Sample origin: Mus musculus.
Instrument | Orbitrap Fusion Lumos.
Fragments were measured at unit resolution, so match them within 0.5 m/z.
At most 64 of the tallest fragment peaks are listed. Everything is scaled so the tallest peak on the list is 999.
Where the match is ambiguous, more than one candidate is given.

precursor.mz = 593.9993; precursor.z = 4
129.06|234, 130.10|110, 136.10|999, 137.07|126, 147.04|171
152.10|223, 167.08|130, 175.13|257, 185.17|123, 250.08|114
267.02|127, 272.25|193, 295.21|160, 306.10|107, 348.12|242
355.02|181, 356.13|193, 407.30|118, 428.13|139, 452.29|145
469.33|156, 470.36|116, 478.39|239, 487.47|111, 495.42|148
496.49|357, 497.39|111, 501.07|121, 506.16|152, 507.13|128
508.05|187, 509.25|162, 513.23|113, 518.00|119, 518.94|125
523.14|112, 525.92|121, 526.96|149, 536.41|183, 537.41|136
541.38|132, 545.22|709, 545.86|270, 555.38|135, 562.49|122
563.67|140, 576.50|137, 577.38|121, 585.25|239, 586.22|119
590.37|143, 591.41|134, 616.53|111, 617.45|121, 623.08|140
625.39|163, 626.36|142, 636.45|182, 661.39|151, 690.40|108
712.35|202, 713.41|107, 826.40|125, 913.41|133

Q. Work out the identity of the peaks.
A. 175.13 is y1 +R | 306.10 is y2 +M | 469.33 is y3 +Y | 625.39 is y5 +GV | 712.35 is y6 +S | 826.40 is y7 +N | 913.41 is y8 +S | 576.50 is y10^2+ +TH | 167.08 is b2-H3PO4 | 295.21 is b3-H3PO4 | 513.23 is b9-H3PO4^2+ | 136.10 is imm(Y) | 713.41 is y6 isotope

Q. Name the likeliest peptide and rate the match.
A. S(ph)PKES(ph)PAHEVTHSNSGVYMR
ID confidence: very high, 99%

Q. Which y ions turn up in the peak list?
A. y1, y2, y3, y5, y6, y7, y8 and y10.

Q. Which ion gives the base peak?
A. Peak at m/z 136.10, assigned imm(Y): the immonium ion of tyrosine.

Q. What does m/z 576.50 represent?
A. It is y10^2+ at m/z 576.50: the last 10 residues (THSNSGVYMR), charge 2+.